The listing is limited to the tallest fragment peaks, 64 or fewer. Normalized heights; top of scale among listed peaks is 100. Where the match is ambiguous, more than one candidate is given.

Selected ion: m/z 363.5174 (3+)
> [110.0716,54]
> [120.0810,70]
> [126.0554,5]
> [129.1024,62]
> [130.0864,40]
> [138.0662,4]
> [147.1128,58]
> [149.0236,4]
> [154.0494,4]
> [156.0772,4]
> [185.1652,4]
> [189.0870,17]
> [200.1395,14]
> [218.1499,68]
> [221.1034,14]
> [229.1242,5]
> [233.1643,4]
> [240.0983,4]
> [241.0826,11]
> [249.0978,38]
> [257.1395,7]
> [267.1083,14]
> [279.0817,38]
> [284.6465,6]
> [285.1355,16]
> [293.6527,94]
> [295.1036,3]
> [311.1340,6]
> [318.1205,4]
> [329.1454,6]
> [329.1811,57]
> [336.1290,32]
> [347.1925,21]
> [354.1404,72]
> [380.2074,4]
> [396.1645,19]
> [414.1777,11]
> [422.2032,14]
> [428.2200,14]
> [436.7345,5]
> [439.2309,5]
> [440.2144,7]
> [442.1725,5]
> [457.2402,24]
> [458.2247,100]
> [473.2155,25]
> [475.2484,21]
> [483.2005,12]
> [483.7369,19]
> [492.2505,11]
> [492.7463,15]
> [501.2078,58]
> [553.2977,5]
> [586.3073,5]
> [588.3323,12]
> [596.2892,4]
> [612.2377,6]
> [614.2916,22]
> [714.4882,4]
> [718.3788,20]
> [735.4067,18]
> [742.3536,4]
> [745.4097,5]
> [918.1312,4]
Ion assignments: {"imm. H": 110.0716, "imm. F": 120.0810, "y1-18": 129.1024, "y1-17": 130.0864, "y1": 147.1128, "a2": 189.0870, "y2-18": 200.1395, "y2": 218.1499, "y4-18^2": 229.1242, "EH-18 internal": 249.0978, "HF-28 internal": 257.1395, "EH internal": 267.1083, "HF internal": 285.1355, "QEA-18 internal": 311.1340, "QEA internal": 329.1454, "y3-18": 329.1811, "b3-18": 336.1290, "y3": 347.1925, "b3": 354.1404, "EHF-18 internal": 396.1645, "EHF internal": 414.1777, "y7-17^2": 428.2200, "y7^2": 436.7345, "y4-18": 457.2402, "y4-17": 458.2247, "a4": 473.2155, "y4": 475.2484, "b4-18": 483.2005, "y8-18^2": 492.2505, "y8-17^2": 492.7463, "b4": 501.2078, "y5": 588.3323, "b5-18": 596.2892, "b5": 614.2916, "y6-17": 718.3788, "y6": 735.4067, "b6": 742.3536}
Interpretation: SEHFLQEAK
Confidence in the match: 0.99
Elemental formula: C48H73N13O16
Matched intensity: 79%
Bonds covered: 7 of 8
From protein: Glycosyltransferase 8 domain-containing protein 2 (GLT8D2, Q9H1C3)
Protein's organism: Homo sapiens
Measured neutral mass: 1087.530 Da
Order taken from the database: S1-E2

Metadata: Sample organism: Homo sapiens. Note that fragmentation was by HCD.